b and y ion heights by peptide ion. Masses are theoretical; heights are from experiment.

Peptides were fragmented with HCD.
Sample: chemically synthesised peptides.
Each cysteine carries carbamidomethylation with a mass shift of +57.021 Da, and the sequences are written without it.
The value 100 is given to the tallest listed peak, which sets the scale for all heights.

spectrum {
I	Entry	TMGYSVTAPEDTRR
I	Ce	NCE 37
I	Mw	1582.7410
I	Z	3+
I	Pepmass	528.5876
"Product m/z","int %","Ion"
"175.12","32","y1"
"216.64","8","y3++"
"233.10","25","b2"
"274.15","2","y4++"
"290.12","30","b3"
"387.20","30","y6++"
"422.72","14","y7++"
"432.27","20","y3"
"473.24","25","y8++"
"522.78","15","y9++"
"547.29","6","y4"
"566.29","47","y10++"
"647.82","15","y11++"
"676.33","100","y12++"
"676.34","100","y5"
"741.85","9","y13++"
"773.39","18","y6"
"844.43","5","y7"
"945.47","8","y8"
"1044.54","1","y9"
"1131.58","1","y10"
}

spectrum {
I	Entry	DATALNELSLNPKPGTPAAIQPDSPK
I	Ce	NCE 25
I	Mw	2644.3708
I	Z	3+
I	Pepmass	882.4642
"Product m/z","int %","Ion"
"147.11","2","y1"
"187.07","27","b2"
"244.17","11","y2"
"288.12","47","b3"
"331.20","14","y3"
"359.16","55","b4"
"472.24","31","b5"
"512.28","30","y10++"
"543.28","30","y5"
"562.80","2","y11++"
"586.28","7","b6"
"639.84","27","y13++"
"671.34","15","y6"
"703.89","9","y14++"
"715.33","19","b7"
"752.41","56","y15++"
"784.42","8","y7"
"809.43","43","y16++"
"828.41","9","b8"
"855.46","9","y8"
"865.98","21","y17++"
"909.49","62","y18++"
"915.44","4","b9"
"926.49","3","y9"
"966.03","49","y19++"
"1023.55","24","y10"
"1028.53","3","b10"
"1030.55","32","y20++"
"1087.58","100","y21++"
"1142.57","6","b11"
"1144.12","53","y22++"
"1179.64","26","y23++"
"1181.62","3","y12"
"1230.16","8","y24++"
"1278.67","47","y13"
"1406.76","1","y14"
"1503.82","7","y15"
"1617.86","1","y16"
}

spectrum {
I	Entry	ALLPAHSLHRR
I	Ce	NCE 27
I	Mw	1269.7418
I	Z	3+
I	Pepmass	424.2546
"Product m/z","int %","Ion"
"175.12","5","y1"
"185.13","18","b2"
"298.21","2","b3"
"331.22","1","y2"
"403.23","5","y6++"
"438.75","4","y7++"
"487.28","100","y8++"
"543.82","38","y9++"
"600.36","4","y10++"
"668.40","1","y5"
}

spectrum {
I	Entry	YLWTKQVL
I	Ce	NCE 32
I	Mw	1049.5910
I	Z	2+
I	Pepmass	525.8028
"Product m/z","int %","Ion"
"132.10","45","y1"
"231.17","12","y2"
"277.15","64","b2"
"359.23","15","y3"
"463.23","9","b3"
"487.32","51","y4"
"564.28","11","b4"
"588.37","58","y5"
"692.38","10","b5"
"774.45","100","y6"
"820.44","45","b6"
"887.53","11","y7"
"919.50","13","b7"
}

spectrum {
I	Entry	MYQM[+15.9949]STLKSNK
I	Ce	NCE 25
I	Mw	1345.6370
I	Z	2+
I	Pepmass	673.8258
"Product m/z","int %","Ion"
"147.11","55","y1"
"295.11","31","b2"
"348.19","75","y3"
"423.17","41","b3"
"476.28","25","y4"
"526.77","100","y9++"
"608.31","70","y10++"
"777.45","61","y7"
"924.48","65","y8"
"1052.54","39","y9"
}

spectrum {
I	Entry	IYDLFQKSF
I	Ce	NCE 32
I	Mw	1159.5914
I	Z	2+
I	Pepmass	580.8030
"Product m/z","int %","Ion"
"166.09","24","y1"
"253.12","17","y2"
"277.15","34","b2"
"381.21","72","y3"
"385.22","1","y6++"
"392.18","100","b3"
"505.27","6","b4"
"509.27","29","y4"
"652.33","3","b5"
"656.34","41","y5"
"769.42","23","y6"
"780.39","2","b6"
"884.45","65","y7"
"995.52","5","b8"
"1047.51","30","y8"
}